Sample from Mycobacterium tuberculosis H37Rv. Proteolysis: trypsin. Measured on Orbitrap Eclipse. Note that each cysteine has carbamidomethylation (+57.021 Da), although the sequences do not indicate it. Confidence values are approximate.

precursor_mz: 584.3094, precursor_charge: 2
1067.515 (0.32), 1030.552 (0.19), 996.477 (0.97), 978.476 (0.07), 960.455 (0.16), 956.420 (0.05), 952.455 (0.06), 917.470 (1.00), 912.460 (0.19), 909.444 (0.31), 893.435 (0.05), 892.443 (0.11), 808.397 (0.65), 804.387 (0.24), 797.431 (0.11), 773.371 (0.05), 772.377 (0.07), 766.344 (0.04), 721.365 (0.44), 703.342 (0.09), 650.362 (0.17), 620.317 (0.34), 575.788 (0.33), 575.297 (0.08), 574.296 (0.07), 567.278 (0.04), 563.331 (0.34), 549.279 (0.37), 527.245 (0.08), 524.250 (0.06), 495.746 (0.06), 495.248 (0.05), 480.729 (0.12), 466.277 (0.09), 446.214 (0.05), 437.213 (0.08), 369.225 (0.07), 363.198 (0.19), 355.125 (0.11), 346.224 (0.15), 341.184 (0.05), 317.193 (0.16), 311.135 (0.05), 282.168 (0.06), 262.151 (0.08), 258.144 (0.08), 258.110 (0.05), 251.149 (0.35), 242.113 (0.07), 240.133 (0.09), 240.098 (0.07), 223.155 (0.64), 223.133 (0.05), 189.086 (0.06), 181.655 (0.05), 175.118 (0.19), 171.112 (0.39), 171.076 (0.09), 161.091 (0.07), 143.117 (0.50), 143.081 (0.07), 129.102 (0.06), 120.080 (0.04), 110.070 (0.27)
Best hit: HILTEAADAAR - confident, 99%
Theoretical neutral mass: 1166.6044 Da; Precursor error: -0.1 ppm; Intensity explained: 30%; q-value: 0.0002; Taxon: Mycobacterium tuberculosis; Order not fixed by the main ion series: A6-D8
Peak labels:
| m/z | ion |
|---|---|
| 917.470 | y9 |
| 223.155 | a2 |
| 251.149 | b2 |
| 110.070 | immonium H |
| 804.387 | y8 |
| 175.118 | y1 |
| 1030.552 | y10 |
| 317.193 | y3 |
| 346.224 | b3-H2O |
| 703.342 | y7 |
| 575.297 | parent-H2O++ |
| 574.296 | y6 |
| 258.110 | AAD internal |
Likely also present: QQDFSPPPPR [z=2] - y3 369.225, y4 466.277, y5 563.331, y6 650.362, y7 797.431, y8 912.460